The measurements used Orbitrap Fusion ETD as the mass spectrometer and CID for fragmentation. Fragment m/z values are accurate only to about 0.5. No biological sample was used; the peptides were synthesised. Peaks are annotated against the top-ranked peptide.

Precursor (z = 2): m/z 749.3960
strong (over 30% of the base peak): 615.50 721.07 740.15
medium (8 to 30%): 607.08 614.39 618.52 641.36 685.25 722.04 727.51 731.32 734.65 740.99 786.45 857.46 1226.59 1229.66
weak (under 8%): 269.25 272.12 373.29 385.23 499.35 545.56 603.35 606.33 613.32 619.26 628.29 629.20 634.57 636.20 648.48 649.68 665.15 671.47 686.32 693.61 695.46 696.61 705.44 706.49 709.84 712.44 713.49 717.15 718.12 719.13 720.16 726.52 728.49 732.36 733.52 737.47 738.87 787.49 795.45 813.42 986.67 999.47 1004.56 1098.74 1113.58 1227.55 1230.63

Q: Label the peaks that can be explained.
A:
y2 272.12
y3 385.23
y4 499.35
y5 628.29
y6 685.25
y7 786.45
y8 857.46
y9 1004.56
y11 1229.66
y11^2+ 615.50
b2 269.25
b5 641.36
b6 712.44
b7 813.42
b9 999.47
b10 1113.58
b11 1226.59
b6-NH3 695.46
b7-H2O 795.45
a5 613.32
precursor-H2O^2+ 740.15
y5 M+1 629.20
y6 M+1 686.32
y7 M+1 787.49
b11 M+1 1227.55
y11 M+1 1230.63

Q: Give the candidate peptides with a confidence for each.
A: (+26)-ELPQFATGENLPR, 0.85; alternatively something unlisted, 0.15

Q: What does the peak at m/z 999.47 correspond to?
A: m/z 999.47 = b9; the first 9 residues (ELPQFATGE), charge 1+.

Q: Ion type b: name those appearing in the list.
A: b2, b5, b6, b7, b9, b10 and b11.

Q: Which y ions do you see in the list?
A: y2, y3, y4, y5, y6, y7, y8, y9 and y11.